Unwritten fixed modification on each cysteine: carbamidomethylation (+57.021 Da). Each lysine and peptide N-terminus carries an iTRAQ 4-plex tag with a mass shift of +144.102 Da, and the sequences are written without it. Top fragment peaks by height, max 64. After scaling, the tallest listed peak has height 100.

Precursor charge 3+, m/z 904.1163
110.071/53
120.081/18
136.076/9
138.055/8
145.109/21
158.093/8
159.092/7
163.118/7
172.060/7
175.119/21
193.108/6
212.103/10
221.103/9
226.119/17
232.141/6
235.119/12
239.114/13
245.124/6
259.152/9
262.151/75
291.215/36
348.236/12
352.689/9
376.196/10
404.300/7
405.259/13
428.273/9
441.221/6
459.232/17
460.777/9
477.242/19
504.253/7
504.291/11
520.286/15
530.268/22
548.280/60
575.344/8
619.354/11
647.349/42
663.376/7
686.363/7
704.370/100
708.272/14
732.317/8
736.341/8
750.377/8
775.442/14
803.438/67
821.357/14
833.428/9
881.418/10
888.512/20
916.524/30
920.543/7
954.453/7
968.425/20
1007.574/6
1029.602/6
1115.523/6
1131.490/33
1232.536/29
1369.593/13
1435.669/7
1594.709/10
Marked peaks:
imm. H 110.071
imm. F 120.081
imm. Y 136.076
cleaved tag 145.109
y1-NH3 158.093
y1 175.119
int HT-H2O 221.103
int PQ 226.119
b1 232.141
int HT 239.114
y2-NH3 245.124
y2 262.151
b3 376.196
b4-H2O 459.232
b4 477.242
a5 520.286
b5-H2O 530.268
b5 548.280
a6 619.354
b6 647.349
b7-H2O 686.363
b7 704.370
y6 708.272
a8 775.442
b8 803.438
y7 821.357
b9 916.524
y16++ 954.453
y8 968.425
b10 1029.602
y9 1131.490
y10 1232.536
y11 1369.593
y13 1594.709
Ranked matches:
1. SGSTAVGVLISPQHTYFINCGDSR (0.99)
Modifications: only the fixed ones; Error: -1.2 ppm; Share of listed intensity explained: 74%; Cleavages seen: 18 of 23; Protein: Protein phosphatase 1A (Ppm1a, P49443); Location: 125-148; Organism: Mus musculus; Precursor neutral mass: 2709.327 Da

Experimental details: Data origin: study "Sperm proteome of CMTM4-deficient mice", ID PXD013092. The biological source of the sample is Mus musculus. Experimental condition: material: sperm; itraq mix: Cmtm4 knockout and wild type. The sample was digested using trypsin. Run on Q Exactive.